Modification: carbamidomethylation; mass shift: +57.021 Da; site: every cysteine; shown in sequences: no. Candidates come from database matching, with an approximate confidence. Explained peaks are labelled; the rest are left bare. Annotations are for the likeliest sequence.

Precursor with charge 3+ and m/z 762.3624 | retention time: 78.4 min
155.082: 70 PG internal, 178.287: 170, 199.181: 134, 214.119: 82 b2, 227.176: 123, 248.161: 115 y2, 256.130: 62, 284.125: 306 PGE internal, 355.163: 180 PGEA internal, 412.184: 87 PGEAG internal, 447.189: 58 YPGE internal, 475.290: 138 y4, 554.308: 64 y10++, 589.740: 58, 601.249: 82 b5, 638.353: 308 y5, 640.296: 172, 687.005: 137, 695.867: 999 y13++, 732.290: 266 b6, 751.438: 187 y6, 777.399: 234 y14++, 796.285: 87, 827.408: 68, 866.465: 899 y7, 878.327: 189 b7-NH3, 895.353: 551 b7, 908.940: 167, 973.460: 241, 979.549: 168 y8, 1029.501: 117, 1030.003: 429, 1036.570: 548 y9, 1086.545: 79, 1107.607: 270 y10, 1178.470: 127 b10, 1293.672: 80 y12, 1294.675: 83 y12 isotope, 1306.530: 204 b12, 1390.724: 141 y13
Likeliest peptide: VNE[+14.0157]DEMYPGEAGIDIYNLTK
Estimated probability: 35%
Not ruled out: VNEDE[+14.0157]MYPGEAGIDIYNLTK, 35%; VNED[+14.0157]EMYPGEAGIDIYNLTK, 15%
Protein's organism: Escherichia coli

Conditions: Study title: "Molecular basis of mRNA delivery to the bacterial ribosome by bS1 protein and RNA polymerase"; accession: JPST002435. Sample source (organism): Escherichia coli. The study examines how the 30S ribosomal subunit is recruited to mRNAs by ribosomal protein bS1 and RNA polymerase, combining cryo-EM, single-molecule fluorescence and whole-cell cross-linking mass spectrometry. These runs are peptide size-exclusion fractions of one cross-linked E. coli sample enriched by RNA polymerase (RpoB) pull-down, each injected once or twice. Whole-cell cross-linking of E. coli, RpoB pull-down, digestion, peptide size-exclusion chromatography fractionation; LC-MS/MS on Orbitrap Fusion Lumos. Sample conditions: fraction: peptide SEC fraction 8. The protease used was trypsin. Setup: Orbitrap Fusion Lumos, HCD.